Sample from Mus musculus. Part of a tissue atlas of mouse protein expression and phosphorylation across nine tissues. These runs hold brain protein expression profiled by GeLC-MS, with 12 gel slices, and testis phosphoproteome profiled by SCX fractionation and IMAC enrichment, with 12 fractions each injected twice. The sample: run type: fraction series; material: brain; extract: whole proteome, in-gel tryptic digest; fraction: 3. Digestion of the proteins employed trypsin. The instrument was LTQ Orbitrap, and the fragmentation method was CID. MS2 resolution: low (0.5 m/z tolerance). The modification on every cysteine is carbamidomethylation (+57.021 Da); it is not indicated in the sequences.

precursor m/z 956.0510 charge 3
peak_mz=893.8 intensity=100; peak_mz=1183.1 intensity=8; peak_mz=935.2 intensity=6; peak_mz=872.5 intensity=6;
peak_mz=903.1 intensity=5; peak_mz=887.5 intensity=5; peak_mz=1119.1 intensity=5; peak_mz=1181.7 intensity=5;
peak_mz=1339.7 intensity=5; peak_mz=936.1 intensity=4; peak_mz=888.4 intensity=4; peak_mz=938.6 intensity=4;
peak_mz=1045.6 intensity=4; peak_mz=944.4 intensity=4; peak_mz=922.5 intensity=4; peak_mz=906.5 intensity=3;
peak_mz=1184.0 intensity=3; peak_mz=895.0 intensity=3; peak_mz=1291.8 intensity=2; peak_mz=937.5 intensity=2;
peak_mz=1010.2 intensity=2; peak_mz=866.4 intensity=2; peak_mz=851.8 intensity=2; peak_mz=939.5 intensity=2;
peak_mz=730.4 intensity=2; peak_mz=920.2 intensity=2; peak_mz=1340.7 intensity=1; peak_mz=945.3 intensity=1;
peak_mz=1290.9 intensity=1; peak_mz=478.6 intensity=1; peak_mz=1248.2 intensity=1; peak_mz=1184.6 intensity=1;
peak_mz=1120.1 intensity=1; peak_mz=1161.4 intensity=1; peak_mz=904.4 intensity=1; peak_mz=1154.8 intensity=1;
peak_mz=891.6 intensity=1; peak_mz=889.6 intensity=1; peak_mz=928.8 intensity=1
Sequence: TSPSEGAM(ox)ANDESAEVM(ox)GDGESAHDSPR - fairly confident, 90%
Chemical formula: C110H172N34O52S2
Monoisotopic mass: 2865.1301 Da
Error: +0.4 ppm
Intensity explained: 62%
Backbone bonds with an ion: 6 of 27
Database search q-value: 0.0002
Protein match: GTPase-activating protein and VPS9 domain-containing protein 1 (Gapvd1, Q6PAR5)
Position in protein: 1041-1068
Precursor neutral mass: 2865.131 Da
Order not fixed by the main ion series: P3-E5, G6-A7, N10-R28
Peak identities: 893.8 y26+++, 922.5 y27+++, 937.5 y9-H2O, 1010.2 y19++, 1045.6 y20++, 1119.1 y21++, 1183.1 y23++, 1339.7 y26++